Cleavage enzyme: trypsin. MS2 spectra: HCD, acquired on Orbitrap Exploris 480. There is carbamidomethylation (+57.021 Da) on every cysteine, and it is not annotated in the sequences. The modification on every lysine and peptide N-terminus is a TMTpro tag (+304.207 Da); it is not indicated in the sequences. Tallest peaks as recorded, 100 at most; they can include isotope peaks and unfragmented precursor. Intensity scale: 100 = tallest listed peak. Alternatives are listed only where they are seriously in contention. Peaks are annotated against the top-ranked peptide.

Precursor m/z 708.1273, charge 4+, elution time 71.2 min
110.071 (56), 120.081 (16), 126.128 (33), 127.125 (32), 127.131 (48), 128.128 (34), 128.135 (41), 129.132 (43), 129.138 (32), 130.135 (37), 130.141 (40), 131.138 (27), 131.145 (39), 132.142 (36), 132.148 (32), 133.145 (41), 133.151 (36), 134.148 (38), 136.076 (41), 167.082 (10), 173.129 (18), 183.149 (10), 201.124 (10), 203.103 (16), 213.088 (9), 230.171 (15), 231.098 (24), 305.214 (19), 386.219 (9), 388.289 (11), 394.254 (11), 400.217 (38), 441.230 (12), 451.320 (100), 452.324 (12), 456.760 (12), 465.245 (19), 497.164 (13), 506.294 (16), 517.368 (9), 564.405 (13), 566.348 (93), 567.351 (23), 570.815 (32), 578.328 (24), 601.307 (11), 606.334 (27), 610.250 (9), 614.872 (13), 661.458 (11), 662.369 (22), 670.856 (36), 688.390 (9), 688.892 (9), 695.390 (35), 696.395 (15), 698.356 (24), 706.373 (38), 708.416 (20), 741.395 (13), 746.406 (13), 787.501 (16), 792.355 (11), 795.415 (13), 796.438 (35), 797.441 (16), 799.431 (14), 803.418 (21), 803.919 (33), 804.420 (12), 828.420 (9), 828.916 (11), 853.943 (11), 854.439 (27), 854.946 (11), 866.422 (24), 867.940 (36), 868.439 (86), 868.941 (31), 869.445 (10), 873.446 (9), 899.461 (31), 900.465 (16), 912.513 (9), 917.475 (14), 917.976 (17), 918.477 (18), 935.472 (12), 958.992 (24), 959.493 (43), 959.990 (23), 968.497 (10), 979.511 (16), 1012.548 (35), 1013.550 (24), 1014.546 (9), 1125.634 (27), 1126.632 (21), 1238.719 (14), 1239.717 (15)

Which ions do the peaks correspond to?
451.320  y1+ +K
566.348  y2+ +D
695.390  y3+ +E
796.438  y4+ +T
465.245  b1+ +C
578.328  b2+ +I
741.395  b3+ +Y
828.420  b4+ +S
899.461  b5+ +A
1012.548  b6+ +L
1125.634  b7+ +I
1238.719  b8+ +L
688.390  b9++ +H
803.418  b11++ +DD
867.940  b12++ +E
917.475  b13++ +V
958.992  b14-H2O++
497.164  internal HDDE
110.071  immonium H
136.076  immonium Y
305.214  intact tag
126.128  reporter ion
127.125  reporter ion
127.131  reporter ion
128.128  reporter ion
128.135  reporter ion
129.132  reporter ion
129.138  reporter ion
130.135  reporter ion
130.141  reporter ion
131.138  reporter ion
131.145  reporter ion
132.142  reporter ion
132.148  reporter ion
133.145  reporter ion
133.151  reporter ion
134.148  reporter ion
452.324  y1+ 13C
567.351  y2+ 13C
688.892  b9++ 13C
696.395  y3+ 13C
797.441  y4+ 13C
803.919  b11++ 13C
804.420  b11++ 13C2
900.465  b5+ 13C
917.976  b13++ 13C
918.477  b13++ 13C2
959.493  b14-H2O++ 13C
959.990  b14-H2O++ 13C2
1013.550  b6+ 13C
1014.546  b6+ 13C2
1126.632  b7+ 13C
1239.717  b8+ 13C

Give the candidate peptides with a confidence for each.
CIYSALILHDDEVTVTEDK (99%)

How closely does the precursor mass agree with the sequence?
The expected m/z is 708.1264, making the error +1.3 ppm.

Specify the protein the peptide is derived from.
Large ribosomal subunit protein P1 (RPLP1, P05386), residues 9 to 27.